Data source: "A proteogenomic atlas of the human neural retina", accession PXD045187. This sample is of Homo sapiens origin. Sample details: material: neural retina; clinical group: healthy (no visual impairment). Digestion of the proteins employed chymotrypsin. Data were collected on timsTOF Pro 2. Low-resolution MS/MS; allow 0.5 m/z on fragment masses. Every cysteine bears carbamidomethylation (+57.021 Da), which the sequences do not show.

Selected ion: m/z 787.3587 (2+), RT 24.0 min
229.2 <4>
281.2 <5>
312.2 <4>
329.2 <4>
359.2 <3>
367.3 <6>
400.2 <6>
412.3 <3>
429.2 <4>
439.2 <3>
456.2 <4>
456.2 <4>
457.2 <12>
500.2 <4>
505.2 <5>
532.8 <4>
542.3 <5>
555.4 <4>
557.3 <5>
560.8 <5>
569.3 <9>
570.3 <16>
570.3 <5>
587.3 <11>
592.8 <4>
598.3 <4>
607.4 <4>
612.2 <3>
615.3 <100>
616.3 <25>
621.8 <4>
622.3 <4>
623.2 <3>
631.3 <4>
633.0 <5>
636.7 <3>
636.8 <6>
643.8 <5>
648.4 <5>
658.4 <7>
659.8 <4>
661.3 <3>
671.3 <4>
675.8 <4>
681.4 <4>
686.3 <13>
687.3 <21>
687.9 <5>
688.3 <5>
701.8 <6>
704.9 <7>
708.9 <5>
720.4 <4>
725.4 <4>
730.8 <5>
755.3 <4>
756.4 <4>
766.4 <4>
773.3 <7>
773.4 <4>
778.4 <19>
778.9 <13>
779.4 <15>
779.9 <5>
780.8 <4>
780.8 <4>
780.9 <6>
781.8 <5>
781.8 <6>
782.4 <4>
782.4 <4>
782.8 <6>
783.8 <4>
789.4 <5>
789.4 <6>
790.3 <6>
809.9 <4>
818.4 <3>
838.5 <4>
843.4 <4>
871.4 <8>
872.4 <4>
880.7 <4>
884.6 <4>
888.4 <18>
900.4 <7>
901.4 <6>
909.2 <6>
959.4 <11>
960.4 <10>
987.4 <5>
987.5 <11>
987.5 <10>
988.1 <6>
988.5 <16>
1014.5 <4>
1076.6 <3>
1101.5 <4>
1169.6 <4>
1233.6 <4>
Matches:
1. QEDTLSDVAPPRDM - 90%
Calculated monoisotopic mass: 1572.7090 Da
Mass error: -3.9 ppm
Bonds covered: 5 of 13
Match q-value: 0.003
Protein: Microtubule-associated protein 1B (MAP1B, P46821)
Residues: 1746-1759
Protein's organism: Homo sapiens
Peptide ends: one end was not made by the enzyme
Residues whose order the peaks leave open: Q1-L5, P10-M14
Interpreted peaks: b4-H2O = 456.2 | b4-NH3 = 457.2 | b5-H2O = 569.3 | b5-NH3 = 570.3 | b5 = 587.3 | y5-NH3 = 598.3 | y5 = 615.3 | y5 isotope = 616.3 | y6 = 686.3 | p-H2O++ = 778.4 | b7 = 789.4 | b8-NH3 = 871.4 | b8-NH3 isotope = 872.4 | b8 = 888.4 | y8 = 900.4 | b9 = 959.4 | y9 = 987.5